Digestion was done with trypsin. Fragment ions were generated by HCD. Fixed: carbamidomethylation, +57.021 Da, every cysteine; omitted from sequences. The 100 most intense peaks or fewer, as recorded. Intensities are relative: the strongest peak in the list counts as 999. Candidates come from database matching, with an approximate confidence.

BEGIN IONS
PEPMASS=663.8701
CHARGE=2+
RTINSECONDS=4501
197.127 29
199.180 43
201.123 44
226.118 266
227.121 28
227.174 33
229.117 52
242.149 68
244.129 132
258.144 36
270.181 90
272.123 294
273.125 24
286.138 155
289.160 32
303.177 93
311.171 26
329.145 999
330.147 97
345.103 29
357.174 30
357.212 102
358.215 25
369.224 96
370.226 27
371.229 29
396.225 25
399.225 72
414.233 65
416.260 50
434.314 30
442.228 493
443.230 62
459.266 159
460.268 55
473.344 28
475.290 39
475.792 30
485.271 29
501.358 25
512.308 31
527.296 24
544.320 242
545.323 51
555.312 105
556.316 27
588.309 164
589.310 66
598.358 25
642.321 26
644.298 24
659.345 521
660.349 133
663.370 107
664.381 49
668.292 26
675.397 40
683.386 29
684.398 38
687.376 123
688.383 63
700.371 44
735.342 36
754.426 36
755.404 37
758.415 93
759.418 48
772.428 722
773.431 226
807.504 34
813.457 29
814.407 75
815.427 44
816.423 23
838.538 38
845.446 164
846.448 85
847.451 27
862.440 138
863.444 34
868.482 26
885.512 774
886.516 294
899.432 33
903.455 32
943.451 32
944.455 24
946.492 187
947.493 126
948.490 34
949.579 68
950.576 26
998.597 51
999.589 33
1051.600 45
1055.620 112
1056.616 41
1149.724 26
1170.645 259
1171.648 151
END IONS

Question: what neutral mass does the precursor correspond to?
That works out to 1325.726 Da: (m/z − 1.00728) × 2.

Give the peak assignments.
199.180 is int(LL-CO) | 201.123 is int(ID-CO) | 227.174 is int(LL) | 229.117 is int(ID) | 242.149 is int(QI) | 244.129 is a2 | 272.123 is b2 | 273.125 is b2 iso1 | 286.138 is int(DGL) | 303.177 is y2 | 329.145 is b3 | 330.147 is b3 iso1 | 357.174 is int(IDQ) | 399.225 is int(DGLL) | 414.233 is a4 | 416.260 is y3 | 442.228 is b4 | 443.230 is b4 iso1 | 527.296 is y4-NH3 | 544.320 is y4 | 545.323 is y4 iso1 | 555.312 is b5 | 556.316 is b5 iso1 | 642.321 is y5-NH3 | 659.345 is y5 | 660.349 is y5 iso1 | 755.404 is y6-NH3 | 772.428 is y6 | 773.431 is y6 iso1 | 868.482 is y7-NH3 | 885.512 is y7 | 886.516 is y7 iso1 | 998.597 is y8 | 1055.620 is y9 | 1056.616 is y9 iso1 | 1170.645 is y10 | 1171.648 is y10 iso1

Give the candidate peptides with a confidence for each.
[Carbamyl]-IDGLLIDQIQR
Conf.: near certain

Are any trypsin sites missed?
Missed sites: 0.

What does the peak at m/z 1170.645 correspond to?
The annotation at m/z 1170.645 is y10, which stands for the last 10 residues (DGLLIDQIQR), charge 1+.

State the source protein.
Small ribosomal subunit protein mS22 (MRPS22, P82650), residues 281 to 291.